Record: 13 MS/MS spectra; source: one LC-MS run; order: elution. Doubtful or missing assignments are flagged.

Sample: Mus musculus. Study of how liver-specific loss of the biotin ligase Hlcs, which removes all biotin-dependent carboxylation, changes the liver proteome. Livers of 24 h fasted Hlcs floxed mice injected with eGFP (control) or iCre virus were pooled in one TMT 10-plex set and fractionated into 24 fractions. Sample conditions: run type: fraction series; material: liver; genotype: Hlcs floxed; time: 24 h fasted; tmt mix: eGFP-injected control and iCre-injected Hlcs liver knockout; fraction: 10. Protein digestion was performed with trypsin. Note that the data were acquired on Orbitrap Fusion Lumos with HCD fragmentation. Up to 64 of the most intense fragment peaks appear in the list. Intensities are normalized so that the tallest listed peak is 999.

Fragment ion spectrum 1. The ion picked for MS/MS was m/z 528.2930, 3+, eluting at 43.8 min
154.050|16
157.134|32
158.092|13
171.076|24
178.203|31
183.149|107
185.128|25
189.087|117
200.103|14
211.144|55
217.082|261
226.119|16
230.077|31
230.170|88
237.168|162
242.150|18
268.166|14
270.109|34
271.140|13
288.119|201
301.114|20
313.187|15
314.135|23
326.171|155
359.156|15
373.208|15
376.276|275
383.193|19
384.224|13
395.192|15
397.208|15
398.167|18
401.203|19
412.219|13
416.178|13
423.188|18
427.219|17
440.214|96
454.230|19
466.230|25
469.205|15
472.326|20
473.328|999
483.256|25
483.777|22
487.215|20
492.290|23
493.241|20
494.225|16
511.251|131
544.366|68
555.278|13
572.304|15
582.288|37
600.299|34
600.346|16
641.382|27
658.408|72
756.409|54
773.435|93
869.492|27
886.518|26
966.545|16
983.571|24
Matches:
1) SEALAGAPLDNAPK[TMT6plex] (very high, 99%)
Matched peaks: 376.28: y1, 473.33: y2, 237.17: y2²⁺, 544.37: y3, 658.41: y4, 773.44: y5, 886.52: y6, 983.57: y7, 492.29: y7²⁺, 217.08: b2, 288.12: b3, 401.20: b4, 600.30: b7, 641.38: y4-NH3, 756.41: y5-NH3, 869.49: y6-NH3, 966.55: y7-NH3, 483.78: y7-NH3²⁺, 270.11: b3-H2O, 383.19: b4-H2O, 454.23: b5-H2O, 511.25: b6-H2O, 582.29: b7-H2O, 189.09: a2, 373.21: a4, 572.30: a7, 157.13: AL-CO internal, 183.15: PL-CO internal, 185.13: AL internal, 200.10: AGA internal, 211.14: PL internal, 226.12: GAP internal, 230.08: DN internal, 242.15: LAG internal, 301.11: DNA internal, 313.19: ALAG internal, 326.17: PLD internal, 397.21: APLD internal, 398.17: DNAP internal, 440.21: PLDN internal, 230.17: cleaved tag

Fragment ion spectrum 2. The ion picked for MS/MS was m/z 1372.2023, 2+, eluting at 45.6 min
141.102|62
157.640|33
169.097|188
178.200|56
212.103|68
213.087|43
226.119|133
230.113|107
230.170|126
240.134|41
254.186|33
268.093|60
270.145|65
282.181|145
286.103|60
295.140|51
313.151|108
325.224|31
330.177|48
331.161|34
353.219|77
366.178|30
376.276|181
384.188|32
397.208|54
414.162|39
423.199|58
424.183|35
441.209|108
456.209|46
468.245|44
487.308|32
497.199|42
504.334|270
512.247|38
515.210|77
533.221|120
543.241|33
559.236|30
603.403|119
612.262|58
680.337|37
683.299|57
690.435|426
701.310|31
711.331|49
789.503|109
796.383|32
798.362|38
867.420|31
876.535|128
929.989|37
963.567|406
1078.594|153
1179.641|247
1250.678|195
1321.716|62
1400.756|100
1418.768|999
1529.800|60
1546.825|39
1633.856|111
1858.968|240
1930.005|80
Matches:
1) DSTQTPAIAPQSQPAATDSSVSVQK[TMT6plex] (very high, 99%)
Matched peaks: 376.28: y1, 504.33: y2, 603.40: y3, 690.44: y4, 789.50: y5, 876.54: y6, 963.57: y7, 1078.59: y8, 1179.64: y9, 1250.68: y10, 1321.72: y11, 1418.77: y12, 1546.83: y13, 1633.86: y14, 1858.97: y16, 929.99: y16²⁺, 1930.01: y17, 533.22: b5, 701.31: b7, 487.31: y2-NH3, 1400.76: y12-H2O, 1529.80: y13-NH3, 286.10: b3-H2O, 414.16: b4-H2O, 515.21: b5-H2O, 612.26: b6-H2O, 683.30: b7-H2O, 796.38: b8-H2O, 867.42: b9-H2O, 141.10: PA-CO internal, 169.10: PA internal, 212.10: TQ-H2O internal, 226.12: PQ internal, 230.11: TQ internal, 240.13: PAA internal, 270.15: TPA internal, 282.18: PAI internal, 295.14: PQS-H2O internal, 313.15: PQS internal, 331.16: TQT internal, 353.22: PAIA internal, 384.19: APQS internal, 441.21: PQSQ internal, 456.21: PAATD internal, 543.24: PAATDS internal, 230.17: cleaved tag

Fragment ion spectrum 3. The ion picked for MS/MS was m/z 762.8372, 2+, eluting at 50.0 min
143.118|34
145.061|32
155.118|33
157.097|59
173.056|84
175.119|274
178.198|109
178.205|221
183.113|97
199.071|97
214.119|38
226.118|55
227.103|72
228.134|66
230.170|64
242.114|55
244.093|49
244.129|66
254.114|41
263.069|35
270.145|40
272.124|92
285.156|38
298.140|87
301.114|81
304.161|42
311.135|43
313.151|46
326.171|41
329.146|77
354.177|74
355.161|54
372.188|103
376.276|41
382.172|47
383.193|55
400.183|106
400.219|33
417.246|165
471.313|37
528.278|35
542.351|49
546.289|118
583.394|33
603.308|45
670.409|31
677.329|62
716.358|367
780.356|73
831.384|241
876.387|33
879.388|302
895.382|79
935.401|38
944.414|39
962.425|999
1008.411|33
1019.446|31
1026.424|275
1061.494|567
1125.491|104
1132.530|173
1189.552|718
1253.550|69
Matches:
1) DGVGAVM[Oxidation]DSMELER (high, 90%)
2) DGVGAVMDSM[Oxidation]ELER (very low, 5%)
Matched peaks, taking the likeliest candidate: 175.12: y1, 304.16: y2, 417.25: y3, 546.29: y4, 677.33: y5, 879.39: y7, 1026.42: y8, 1125.49: y9, 1253.55: y11, 173.06: b2, 272.12: b3, 329.15: b4, 400.18: b5, 400.22: y3-NH3, 528.28: y4-H2O, 962.43: y8-CH4SO, 1008.41: y8-H2O, 1061.49: y9-CH4SO, 1132.53: y10-CH4SO, 1189.55: y11-CH4SO, 254.11: b3-H2O, 311.14: b4-H2O, 382.17: b5-H2O, 145.06: a2, 244.13: a3, 372.19: a5, 214.12: GVG internal, 228.13: VGA internal, 285.16: GVGA internal

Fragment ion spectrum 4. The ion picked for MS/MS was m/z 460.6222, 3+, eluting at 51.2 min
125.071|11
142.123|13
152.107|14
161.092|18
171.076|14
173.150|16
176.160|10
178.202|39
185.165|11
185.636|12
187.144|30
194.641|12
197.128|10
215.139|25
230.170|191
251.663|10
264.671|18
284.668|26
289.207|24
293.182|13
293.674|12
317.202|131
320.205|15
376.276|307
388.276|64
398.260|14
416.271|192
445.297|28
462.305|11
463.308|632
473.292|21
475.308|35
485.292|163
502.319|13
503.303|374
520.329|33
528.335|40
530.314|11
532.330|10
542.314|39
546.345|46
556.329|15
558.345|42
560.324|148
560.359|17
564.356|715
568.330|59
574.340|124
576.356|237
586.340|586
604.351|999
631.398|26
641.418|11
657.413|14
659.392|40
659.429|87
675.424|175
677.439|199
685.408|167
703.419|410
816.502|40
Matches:
1) [TMT6plex]-SVSTVLTSK[TMT6plex] (very high, 99%)
Matched peaks: 376.28: y1, 463.31: y2, 564.36: y3, 677.44: y4, 532.33: y8²⁺, 317.20: b1, 416.27: b2, 503.30: b3, 604.35: b4, 703.42: b5, 816.50: b6, 445.30: y2-H2O, 546.35: y3-H2O, 659.43: y4-H2O, 398.26: b2-H2O, 485.29: b3-H2O, 586.34: b4-H2O, 685.41: b5-H2O, 289.21: a1, 388.28: a2, 475.31: a3, 576.36: a4, 675.42: a5, 187.14: LT-CO internal, 197.13: LT-H2O internal, 215.14: LT internal, 230.17: cleaved tag

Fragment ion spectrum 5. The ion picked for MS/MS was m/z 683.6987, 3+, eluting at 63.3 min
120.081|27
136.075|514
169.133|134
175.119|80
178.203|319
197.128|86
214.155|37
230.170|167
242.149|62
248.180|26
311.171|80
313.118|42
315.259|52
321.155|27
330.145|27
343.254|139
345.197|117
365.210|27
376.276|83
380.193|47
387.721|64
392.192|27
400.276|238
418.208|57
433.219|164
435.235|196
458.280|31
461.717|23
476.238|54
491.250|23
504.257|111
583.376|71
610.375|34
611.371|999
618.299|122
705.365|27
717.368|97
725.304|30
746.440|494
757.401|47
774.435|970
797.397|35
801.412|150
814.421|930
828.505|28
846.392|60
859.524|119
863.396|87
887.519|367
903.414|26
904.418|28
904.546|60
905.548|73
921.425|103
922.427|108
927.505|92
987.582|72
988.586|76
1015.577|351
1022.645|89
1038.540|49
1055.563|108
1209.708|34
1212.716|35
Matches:
1) [TMT6plex]-LGPNYLQIP[Oxidation]VNC[Carbamidomethyl]PYR (low, 55%)
2) anything else (low, 45%)
Matched peaks: 175.12: y1, 435.24: y3, 921.43: y7, 343.25: b1, 400.28: b2, 611.37: b4, 774.44: b5, 887.52: b6, 1015.58: b7, 321.16: y2-NH3, 418.21: y3-NH3, 757.40: b5-NH3, 315.26: a1, 583.38: a4, 746.44: a5, 859.52: a6, 987.58: a7, 214.16: LQ-CO internal, 242.15: LQ internal, 136.08: imm(Y), 230.17: cleaved tag, 922.43: y7 iso1, 988.59: a7 iso1

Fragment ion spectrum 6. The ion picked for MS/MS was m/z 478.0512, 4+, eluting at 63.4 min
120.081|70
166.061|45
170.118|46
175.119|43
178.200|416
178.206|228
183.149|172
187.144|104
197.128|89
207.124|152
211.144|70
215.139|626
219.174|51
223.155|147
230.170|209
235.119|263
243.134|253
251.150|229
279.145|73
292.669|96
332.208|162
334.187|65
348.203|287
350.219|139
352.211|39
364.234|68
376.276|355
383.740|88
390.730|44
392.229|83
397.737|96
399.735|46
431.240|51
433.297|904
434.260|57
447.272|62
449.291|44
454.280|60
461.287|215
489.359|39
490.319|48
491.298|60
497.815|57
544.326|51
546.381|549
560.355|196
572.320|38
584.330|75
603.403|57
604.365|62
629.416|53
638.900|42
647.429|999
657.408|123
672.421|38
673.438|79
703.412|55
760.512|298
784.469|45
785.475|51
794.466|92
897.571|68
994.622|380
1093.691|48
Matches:
1) IEIPIHIVPHITIGK[TMT6plex] (very high, 99%)
Matched peaks: 376.28: y1, 433.30: y2, 546.38: y3, 647.43: y4, 760.51: y5, 897.57: y6, 449.29: y6²⁺, 994.62: y7, 497.82: y7²⁺, 1093.69: y8, 672.42: y10²⁺, 243.13: b2, 703.41: b6, 352.21: b6²⁺, 629.42: y4-H2O, 215.14: a2, 183.15: IP-CO internal, 197.13: VP internal, 207.12: PH-CO internal, 211.14: IP internal, 223.16: IH-CO internal, 235.12: PH internal, 251.15: IH internal, 334.19: VPH internal, 348.20: PIH internal, 350.22: HIV internal, 364.23: IHI internal, 447.27: HIVP internal, 461.29: IPIH internal, 560.36: PIHIV internal, 657.41: PIHIVP internal, 230.17: cleaved tag

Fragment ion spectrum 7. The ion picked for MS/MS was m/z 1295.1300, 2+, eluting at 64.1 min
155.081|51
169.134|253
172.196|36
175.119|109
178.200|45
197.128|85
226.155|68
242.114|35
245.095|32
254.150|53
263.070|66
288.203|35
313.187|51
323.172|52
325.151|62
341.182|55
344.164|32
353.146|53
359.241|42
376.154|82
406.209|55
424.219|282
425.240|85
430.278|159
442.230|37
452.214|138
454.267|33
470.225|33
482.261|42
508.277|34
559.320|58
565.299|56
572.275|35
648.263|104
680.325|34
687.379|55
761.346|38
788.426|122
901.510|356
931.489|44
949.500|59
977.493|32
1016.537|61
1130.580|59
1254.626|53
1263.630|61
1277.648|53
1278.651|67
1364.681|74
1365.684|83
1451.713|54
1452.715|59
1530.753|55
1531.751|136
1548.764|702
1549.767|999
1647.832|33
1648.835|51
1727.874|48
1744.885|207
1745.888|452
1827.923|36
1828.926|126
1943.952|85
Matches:
1) ESGPVLDM[Oxidation]PVPSSFNDITQEAALR (very high, 99%)
Matched peaks: 175.12: y1, 288.20: y2, 359.24: y3, 430.28: y4, 559.32: y5, 687.38: y6, 788.43: y7, 901.51: y8, 1016.54: y9, 1130.58: y10, 1277.65: y11, 1364.68: y12, 1451.71: y13, 1548.76: y14, 1647.83: y15, 1744.89: y16, 470.23: b5, 1530.75: y14-H2O, 1531.75: y14-NH3, 1727.87: y16-NH3, 1827.92: y17-CH4SO, 353.15: b4-H2O, 452.21: b5-H2O, 565.30: b6-H2O, 680.33: b7-H2O, 977.49: b10-CH4SO, 442.23: a5, 155.08: GP internal, 169.13: PV-CO internal, 197.13: PV internal, 242.11: SGP internal, 245.10: M[Oxidation]P internal, 254.15: GPV internal, 263.07: DM[Oxidation] internal, 341.18: SGPV internal, 344.16: M[Oxidation]PV internal, 376.15: LDM[Oxidation] internal, 425.24: PVLD internal, 572.28: PVLDM[Oxidation] internal, 648.26: PSSFND internal, 1278.65: y11 iso1, 1365.68: y12 iso1, 1452.72: y13 iso1, 1549.77: y14 iso1, 1648.84: y15 iso1

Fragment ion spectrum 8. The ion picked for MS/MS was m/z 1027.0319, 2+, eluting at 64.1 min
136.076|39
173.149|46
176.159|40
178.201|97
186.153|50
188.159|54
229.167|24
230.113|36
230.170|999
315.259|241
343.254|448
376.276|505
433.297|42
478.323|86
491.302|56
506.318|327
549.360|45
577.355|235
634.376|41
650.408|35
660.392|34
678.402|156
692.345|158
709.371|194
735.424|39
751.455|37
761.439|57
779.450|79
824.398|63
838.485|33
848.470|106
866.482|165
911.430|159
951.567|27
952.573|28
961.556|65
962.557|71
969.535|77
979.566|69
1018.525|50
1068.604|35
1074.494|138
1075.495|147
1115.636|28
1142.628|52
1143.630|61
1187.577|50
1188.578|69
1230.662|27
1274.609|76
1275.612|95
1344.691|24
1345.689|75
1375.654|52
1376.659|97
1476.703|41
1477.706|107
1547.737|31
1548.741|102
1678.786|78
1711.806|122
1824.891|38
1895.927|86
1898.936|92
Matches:
1) [TMT6plex]-LYATTSLYSDW[Dioxidation]DK[TMT6plex] (high, 90%)
Matched peaks: 376.28: y1, 491.30: y2, 709.37: y3, 824.40: y4, 911.43: y5, 1074.49: y6, 1187.58: y7, 1274.61: y8, 1375.65: y9, 1476.70: y10, 1547.74: y11, 343.25: b1, 506.32: b2, 577.36: b3, 678.40: b4, 779.45: b5, 866.48: b6, 979.57: b7, 1142.63: b8, 1344.69: b10, 692.35: y3-NH3, 660.39: b4-H2O, 761.44: b5-H2O, 848.47: b6-H2O, 961.56: b7-H2O, 315.26: a1, 478.32: a2, 549.36: a3, 650.41: a4, 751.46: a5, 838.49: a6, 951.57: a7, 1018.53: precursor-NH3²⁺, 136.08: imm(Y), 230.17: cleaved tag, 952.57: a7 iso1, 962.56: b7-H2O iso1, 1075.50: y6 iso1, 1143.63: b8 iso1, 1188.58: y7 iso1, 1275.61: y8 iso1

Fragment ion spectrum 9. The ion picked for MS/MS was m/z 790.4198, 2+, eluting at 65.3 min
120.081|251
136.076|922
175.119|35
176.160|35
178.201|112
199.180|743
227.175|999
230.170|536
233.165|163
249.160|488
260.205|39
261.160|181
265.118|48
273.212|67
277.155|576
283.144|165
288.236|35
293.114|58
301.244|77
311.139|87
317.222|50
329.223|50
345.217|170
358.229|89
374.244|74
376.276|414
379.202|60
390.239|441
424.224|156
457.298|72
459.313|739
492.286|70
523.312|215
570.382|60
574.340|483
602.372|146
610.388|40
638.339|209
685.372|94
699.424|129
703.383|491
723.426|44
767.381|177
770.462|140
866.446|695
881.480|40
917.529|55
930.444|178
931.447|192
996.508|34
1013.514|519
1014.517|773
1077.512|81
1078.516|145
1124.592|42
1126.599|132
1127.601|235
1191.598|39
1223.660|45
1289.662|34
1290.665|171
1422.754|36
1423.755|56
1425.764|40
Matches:
1) ILYLFYEDM[Oxidation]K[TMT6plex] (very high, 99%)
Matched peaks: 376.28: y1, 523.31: y2, 638.34: y3, 767.38: y4, 930.44: y5, 1077.51: y6, 227.18: b2, 390.24: b3, 459.31: y2-CH4SO, 574.34: y3-CH4SO, 703.38: y4-CH4SO, 866.45: y5-CH4SO, 1013.51: y6-CH4SO, 1126.60: y7-CH4SO, 1289.66: y8-CH4SO, 199.18: a2, 424.22: YLF internal, 120.08: imm(F), 136.08: imm(Y), 230.17: cleaved tag, 931.45: y5 iso1

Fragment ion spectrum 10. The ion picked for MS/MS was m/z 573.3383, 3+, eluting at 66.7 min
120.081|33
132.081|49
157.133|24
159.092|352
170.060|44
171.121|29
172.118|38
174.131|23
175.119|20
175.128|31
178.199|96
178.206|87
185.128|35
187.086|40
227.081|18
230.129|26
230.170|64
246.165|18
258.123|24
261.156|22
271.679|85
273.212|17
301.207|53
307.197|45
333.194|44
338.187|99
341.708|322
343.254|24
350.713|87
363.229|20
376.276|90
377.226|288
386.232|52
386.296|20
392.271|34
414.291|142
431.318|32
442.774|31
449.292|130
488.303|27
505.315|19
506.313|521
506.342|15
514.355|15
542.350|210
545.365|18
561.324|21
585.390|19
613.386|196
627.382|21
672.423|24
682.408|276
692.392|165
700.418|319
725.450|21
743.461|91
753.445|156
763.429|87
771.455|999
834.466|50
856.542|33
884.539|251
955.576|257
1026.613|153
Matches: unidentified

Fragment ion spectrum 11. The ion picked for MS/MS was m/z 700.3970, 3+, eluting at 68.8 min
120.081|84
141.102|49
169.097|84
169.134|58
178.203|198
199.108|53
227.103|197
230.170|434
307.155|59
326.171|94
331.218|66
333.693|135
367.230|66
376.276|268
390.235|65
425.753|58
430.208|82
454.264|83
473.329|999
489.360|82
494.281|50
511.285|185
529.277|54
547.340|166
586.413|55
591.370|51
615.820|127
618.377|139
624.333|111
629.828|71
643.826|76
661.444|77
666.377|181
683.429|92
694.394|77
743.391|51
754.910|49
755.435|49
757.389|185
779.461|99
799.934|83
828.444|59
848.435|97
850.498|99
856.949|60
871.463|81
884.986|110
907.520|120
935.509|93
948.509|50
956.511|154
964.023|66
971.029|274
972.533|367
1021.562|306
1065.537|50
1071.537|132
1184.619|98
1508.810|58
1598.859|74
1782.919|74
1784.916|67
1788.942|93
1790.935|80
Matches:
1) [TMT6plex]-TLFSSQIEELNLPK[TMT6plex] plus a sodium ion in place of a proton (+21.982 Da), site not determined (low, 40%)
2) anything else (low, 60%)
Matched peaks: 376.28: y1, 473.33: y2, 586.41: y3, 1508.81: y11, 754.91: y11²⁺, 828.44: y12²⁺, 884.99: y13²⁺, 331.22: b1, 591.37: b3, 683.43: y4-NH3, 694.39: precursor-H2O³⁺, 120.08: imm(F), 230.17: cleaved tag

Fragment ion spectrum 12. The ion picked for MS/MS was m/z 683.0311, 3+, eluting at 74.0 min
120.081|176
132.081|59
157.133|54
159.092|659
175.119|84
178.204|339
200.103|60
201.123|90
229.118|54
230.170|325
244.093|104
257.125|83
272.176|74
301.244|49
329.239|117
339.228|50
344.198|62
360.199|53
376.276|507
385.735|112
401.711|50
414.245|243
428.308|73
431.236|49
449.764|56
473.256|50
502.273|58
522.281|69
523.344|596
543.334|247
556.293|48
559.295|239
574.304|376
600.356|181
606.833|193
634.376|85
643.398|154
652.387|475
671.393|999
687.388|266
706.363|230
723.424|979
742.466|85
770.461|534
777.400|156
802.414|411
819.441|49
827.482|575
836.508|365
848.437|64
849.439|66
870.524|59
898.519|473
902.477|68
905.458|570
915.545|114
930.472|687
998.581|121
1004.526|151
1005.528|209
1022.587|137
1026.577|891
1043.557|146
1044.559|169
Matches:
1) [TMT6plex]-ENTLN[Deamidated]QLVGAAFGAAGQR (very high, 99%)
Matched peaks: 175.12: y1, 360.20: y3, 431.24: y4, 502.27: y5, 559.30: y6, 706.36: y7, 777.40: y8, 848.44: y9, 905.46: y10, 1004.53: y11, 473.26: b2, 574.30: b3, 687.39: b4, 802.41: b5, 930.47: b6, 1043.56: b7, 556.29: b3-H2O, 902.48: a6, 200.10: GAA internal, 257.13: AGQ internal, 120.08: imm(F), 230.17: cleaved tag, 849.44: y9 iso1, 1044.56: b7 iso1

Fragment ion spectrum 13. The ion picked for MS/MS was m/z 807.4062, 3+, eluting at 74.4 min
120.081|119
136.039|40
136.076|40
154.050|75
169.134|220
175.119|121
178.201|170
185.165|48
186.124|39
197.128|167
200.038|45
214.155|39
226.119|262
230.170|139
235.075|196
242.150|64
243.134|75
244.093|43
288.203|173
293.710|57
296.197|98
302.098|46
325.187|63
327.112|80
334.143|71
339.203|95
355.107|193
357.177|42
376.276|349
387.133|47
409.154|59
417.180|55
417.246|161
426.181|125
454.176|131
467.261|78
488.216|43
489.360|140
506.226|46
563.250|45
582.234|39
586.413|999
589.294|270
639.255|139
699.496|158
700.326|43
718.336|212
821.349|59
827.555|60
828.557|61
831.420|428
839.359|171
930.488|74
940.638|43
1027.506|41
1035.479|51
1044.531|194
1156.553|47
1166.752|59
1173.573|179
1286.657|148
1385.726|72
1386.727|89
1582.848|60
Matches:
1) SM[Oxidation]VTAGFEPVVIENVLEGDELR (very high, 99%)
Matched peaks: 175.12: y1, 288.20: y2, 417.25: y3, 589.29: y5, 718.34: y6, 831.42: y7, 930.49: y8, 1044.53: y9, 1173.57: y10, 1286.66: y11, 1385.73: y12, 235.08: b2, 334.14: b3, 506.23: b5, 563.25: b6, 839.36: b8, 1035.48: b10, 700.33: y6-H2O, 1027.51: y9-NH3, 1156.55: y10-NH3, 417.18: b4-H2O, 488.22: b5-H2O, 821.35: b8-H2O, 296.20: PVV internal, 302.10: EGD internal, 357.18: IEN internal, 120.08: imm(F), 1386.73: y12 iso1